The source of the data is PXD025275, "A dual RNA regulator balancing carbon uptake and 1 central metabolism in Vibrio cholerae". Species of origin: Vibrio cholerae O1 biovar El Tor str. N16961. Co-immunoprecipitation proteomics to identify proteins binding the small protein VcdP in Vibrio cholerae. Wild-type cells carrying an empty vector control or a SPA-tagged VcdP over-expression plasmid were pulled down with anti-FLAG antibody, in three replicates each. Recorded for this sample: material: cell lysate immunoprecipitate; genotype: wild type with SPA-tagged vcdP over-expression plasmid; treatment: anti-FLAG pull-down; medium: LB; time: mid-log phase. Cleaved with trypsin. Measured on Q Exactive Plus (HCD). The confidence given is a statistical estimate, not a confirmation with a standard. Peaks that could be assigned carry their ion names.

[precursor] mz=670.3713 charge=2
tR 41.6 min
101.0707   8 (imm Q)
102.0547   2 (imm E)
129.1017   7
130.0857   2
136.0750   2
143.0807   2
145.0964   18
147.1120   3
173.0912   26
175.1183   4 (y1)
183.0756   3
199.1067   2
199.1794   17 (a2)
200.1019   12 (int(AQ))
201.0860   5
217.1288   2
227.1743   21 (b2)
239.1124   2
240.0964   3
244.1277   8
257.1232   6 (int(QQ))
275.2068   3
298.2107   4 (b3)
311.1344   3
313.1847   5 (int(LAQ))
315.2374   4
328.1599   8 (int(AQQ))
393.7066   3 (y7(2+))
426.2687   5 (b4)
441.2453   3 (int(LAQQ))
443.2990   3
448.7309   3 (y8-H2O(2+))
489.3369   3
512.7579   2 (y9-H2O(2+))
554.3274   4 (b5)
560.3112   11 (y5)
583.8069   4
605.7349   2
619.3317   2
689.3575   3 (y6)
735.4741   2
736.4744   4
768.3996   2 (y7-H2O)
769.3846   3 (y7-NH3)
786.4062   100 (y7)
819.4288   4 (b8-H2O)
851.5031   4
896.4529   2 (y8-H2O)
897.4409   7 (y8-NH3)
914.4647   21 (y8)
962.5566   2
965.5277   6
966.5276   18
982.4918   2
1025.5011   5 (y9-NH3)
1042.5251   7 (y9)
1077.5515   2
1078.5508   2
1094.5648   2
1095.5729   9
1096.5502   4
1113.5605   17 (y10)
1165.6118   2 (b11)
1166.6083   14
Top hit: LLAQQPEGTNIR - 99%
Formula: C57H98N18O19 | Monoisotopic mass: 1338.7256 Da | Precursor error: +1.9 ppm | Explained intensity: 61% | Protein match: Fe/S biogenesis protein NfuA (nfuA, Q9KNL2) | Taxon: Vibrio cholerae | Neutral mass: 1338.728 Da | Order not fixed by the main ion series: G8-I11